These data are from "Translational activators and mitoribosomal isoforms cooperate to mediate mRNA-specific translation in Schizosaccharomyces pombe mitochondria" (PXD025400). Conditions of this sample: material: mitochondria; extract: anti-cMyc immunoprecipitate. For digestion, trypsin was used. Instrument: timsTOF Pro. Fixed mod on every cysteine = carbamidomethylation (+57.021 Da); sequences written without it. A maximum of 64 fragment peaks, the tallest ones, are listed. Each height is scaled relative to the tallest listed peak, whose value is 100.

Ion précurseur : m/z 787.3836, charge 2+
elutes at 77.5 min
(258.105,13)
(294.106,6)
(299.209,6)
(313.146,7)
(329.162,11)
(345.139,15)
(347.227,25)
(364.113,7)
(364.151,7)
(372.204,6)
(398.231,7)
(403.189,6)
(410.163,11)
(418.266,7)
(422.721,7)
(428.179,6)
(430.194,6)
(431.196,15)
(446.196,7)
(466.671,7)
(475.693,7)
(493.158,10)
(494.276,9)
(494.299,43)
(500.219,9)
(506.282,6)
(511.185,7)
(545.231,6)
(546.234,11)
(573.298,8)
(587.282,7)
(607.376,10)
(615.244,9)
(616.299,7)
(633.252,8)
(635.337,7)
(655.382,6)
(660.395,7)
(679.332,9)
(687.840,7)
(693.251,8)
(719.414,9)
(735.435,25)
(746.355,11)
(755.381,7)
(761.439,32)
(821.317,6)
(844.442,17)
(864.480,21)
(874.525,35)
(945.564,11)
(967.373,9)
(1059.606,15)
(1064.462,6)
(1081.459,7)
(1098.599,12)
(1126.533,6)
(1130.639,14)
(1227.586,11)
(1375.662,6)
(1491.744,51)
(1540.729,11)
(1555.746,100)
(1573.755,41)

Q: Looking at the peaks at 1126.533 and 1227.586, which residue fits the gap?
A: Observed 101.053, residue mass 101.048, matched to threonine (T).

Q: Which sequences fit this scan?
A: QAFTDM(ox)EQLFSLK, almost certain

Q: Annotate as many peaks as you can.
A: 347.227 (y3); 494.299 (y4); 607.376 (y5); 735.435 (y6); 864.480 (y7); 1126.533 (y9); 1227.586 (y10); 687.840 (y11^2); 967.373 (b8); 329.162 (b3-H2O); 431.196 (b4-NH3); 545.231 (b5-H2O); 693.251 (b6-NH3); 821.317 (b7-H2O); 755.381 (precursor-CH4SO^2); 1573.755 (precursor); 364.113 (int TDM(ox)); 493.158 (int TDM(ox)E); 511.185 (int FTDM(ox))